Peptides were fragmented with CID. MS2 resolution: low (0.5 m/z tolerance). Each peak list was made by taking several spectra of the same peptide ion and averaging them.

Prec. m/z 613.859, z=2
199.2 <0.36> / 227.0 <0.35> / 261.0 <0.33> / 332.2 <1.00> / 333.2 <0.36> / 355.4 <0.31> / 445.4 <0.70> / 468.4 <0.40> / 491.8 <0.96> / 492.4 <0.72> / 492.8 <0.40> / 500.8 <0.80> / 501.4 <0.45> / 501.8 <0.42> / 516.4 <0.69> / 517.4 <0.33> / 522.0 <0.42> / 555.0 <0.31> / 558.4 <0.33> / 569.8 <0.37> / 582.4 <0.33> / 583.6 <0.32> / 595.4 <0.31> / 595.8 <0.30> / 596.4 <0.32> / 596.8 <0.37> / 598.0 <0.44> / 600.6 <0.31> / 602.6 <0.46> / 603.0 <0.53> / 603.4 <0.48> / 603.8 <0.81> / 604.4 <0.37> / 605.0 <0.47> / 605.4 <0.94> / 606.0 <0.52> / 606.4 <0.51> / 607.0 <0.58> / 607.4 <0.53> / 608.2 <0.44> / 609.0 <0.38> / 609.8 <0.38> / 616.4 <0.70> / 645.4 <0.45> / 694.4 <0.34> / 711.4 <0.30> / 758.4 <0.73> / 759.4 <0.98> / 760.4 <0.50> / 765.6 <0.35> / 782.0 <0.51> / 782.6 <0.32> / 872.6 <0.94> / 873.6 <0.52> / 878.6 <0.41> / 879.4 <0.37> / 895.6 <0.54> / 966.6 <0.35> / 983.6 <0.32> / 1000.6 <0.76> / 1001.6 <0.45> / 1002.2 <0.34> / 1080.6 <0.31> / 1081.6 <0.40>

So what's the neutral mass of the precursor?
1225.703 Da, where the mass equals 2 times (m/z − 1.00728).

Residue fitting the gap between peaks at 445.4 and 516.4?
The peaks are 71.0 apart, matching alanine (A) with residue mass 71.0.

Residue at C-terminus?
Lysine, K.

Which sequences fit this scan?
LLQLNEALANK (prob. 99%)

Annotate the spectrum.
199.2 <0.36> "a2+" / 227.0 <0.35> "?" / 261.0 <0.33> "?" / 332.2 <1.00> "y3+" / 333.2 <0.36> "?" / 355.4 <0.31> "b3+" / 445.4 <0.70> "y4+" / 468.4 <0.40> "b4+" / 491.8 <0.96> "?" / 492.4 <0.72> "?" / 492.8 <0.40> "?" / 500.8 <0.80> "?" / 501.4 <0.45> "?" / 501.8 <0.42> "?" / 516.4 <0.69> "y5+" / 517.4 <0.33> "?" / 522.0 <0.42> "?" / 555.0 <0.31> "?" / 558.4 <0.33> "?" / 569.8 <0.37> "?" / 582.4 <0.33> "b5+" / 583.6 <0.32> "?" / 595.4 <0.31> "?" / 595.8 <0.30> "?" / 596.4 <0.32> "?" / 596.8 <0.37> "?" / 598.0 <0.44> "?" / 600.6 <0.31> "?" / 602.6 <0.46> "?" / 603.0 <0.53> "?" / 603.4 <0.48> "?" / 603.8 <0.81> "?" / 604.4 <0.37> "?" / 605.0 <0.47> "?" / 605.4 <0.94> "?" / 606.0 <0.52> "?" / 606.4 <0.51> "?" / 607.0 <0.58> "?" / 607.4 <0.53> "?" / 608.2 <0.44> "?" / 609.0 <0.38> "?" / 609.8 <0.38> "?" / 616.4 <0.70> "?" / 645.4 <0.45> "y6+" / 694.4 <0.34> "?" / 711.4 <0.30> "b6+" / 758.4 <0.73> "?" / 759.4 <0.98> "y7+" / 760.4 <0.50> "y7+ isotope" / 765.6 <0.35> "?" / 782.0 <0.51> "?" / 782.6 <0.32> "b7+" / 872.6 <0.94> "y8+" / 873.6 <0.52> "y8+ isotope" / 878.6 <0.41> "?" / 879.4 <0.37> "?" / 895.6 <0.54> "b8+" / 966.6 <0.35> "b9+" / 983.6 <0.32> "?" / 1000.6 <0.76> "y9+" / 1001.6 <0.45> "y9+ isotope" / 1002.2 <0.34> "?" / 1080.6 <0.31> "b10+" / 1081.6 <0.40> "?"

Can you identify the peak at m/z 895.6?
m/z 895.6 represents b8+, namely the first 8 residues (LLQLNEAL), charge 1+.

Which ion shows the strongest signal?
m/z 332.2 = y3+; the last 3 residues (ANK), charge 1+.

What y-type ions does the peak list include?
y3, y4, y5, y6, y7, y8 and y9.